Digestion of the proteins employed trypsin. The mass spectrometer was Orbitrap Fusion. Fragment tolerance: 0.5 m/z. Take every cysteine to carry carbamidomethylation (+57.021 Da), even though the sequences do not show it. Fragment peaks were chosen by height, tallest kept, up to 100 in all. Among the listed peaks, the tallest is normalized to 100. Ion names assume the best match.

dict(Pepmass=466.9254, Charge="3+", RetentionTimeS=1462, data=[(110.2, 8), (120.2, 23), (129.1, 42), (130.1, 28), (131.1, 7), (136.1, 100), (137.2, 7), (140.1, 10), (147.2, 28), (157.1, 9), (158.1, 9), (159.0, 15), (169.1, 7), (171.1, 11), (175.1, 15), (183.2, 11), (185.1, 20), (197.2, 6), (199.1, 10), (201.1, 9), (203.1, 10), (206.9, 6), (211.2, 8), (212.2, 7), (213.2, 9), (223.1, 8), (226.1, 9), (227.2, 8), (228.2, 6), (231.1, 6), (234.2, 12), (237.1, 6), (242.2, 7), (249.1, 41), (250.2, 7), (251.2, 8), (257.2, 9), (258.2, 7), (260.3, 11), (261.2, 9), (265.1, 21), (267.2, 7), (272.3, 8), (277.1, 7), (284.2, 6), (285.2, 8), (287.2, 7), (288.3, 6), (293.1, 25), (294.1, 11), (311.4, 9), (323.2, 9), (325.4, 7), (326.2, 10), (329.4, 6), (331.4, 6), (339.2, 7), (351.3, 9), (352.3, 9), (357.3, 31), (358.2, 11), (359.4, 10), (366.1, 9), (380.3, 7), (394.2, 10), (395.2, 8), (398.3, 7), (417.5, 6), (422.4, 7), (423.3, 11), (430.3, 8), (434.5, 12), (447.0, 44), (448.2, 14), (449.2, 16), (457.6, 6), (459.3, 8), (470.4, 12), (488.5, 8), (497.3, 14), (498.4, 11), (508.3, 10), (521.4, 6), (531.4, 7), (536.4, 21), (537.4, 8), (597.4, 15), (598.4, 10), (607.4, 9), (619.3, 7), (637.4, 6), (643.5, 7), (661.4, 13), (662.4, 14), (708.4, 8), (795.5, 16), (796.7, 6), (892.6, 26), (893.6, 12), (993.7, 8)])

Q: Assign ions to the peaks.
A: 147.2: y1 +K, 260.3: y2 +L, 357.3: y3 +P, 470.4: y4 +L, 607.4: y5 +H, 708.4: y6 +T, 795.5: y7 +S, 398.3: y7++, 892.6: y8 +P, 447.0: y8++, 993.7: y9 +T, 497.3: y9++, 643.5: y11++ +YE, 277.1: b2 +IY, 129.1: y1-H2O, 242.2: y2-H2O, 110.2: immonium H, 136.1: immonium Y, 796.7: y7 isotope, 893.6: y8 isotope

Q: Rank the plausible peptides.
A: IYETPSTHLPLK
Conf.: confident, 99%

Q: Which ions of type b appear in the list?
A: b2.

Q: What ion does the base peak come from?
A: The annotation at m/z 136.1 is immonium Y, which stands for the immonium ion of tyrosine.

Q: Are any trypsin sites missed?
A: None.

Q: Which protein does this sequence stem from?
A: Protein translocase subunit SecY (secY, P57571), residues 257 to 268.